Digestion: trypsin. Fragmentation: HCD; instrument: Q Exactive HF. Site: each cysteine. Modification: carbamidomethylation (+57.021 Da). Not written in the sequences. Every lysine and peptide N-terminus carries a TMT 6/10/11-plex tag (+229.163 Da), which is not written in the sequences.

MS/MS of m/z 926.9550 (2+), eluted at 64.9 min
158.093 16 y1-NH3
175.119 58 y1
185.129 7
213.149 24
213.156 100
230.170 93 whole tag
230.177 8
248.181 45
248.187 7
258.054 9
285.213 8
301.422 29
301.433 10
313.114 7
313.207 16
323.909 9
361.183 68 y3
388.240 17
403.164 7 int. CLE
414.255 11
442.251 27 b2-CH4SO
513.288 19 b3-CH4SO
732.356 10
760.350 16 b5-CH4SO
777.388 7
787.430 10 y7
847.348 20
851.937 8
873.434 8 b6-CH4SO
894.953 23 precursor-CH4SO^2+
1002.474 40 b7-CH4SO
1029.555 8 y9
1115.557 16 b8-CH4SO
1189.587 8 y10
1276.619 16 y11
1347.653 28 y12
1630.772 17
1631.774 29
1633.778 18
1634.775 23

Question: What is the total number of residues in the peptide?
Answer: Its length is 14 residues.

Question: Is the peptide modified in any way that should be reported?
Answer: Yes. Modification list: oxidation on M1.

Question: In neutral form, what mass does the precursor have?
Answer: That works out to 1851.895 Da: (m/z − 1.00728) × 2.

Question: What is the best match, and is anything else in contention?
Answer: M[Oxidation]EASCLELALEGER
Confidence: confident

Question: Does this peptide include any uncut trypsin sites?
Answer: No.

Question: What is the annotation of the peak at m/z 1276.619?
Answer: m/z 1276.619 is assigned as y11, that is, the last 11 residues (SCLELALEGER), charge 1+.

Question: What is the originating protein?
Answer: G-protein-signaling modulator 2 (Gpsm2, Q8VDU0), residues 20 to 33; number of other genes with the same peptide: 1.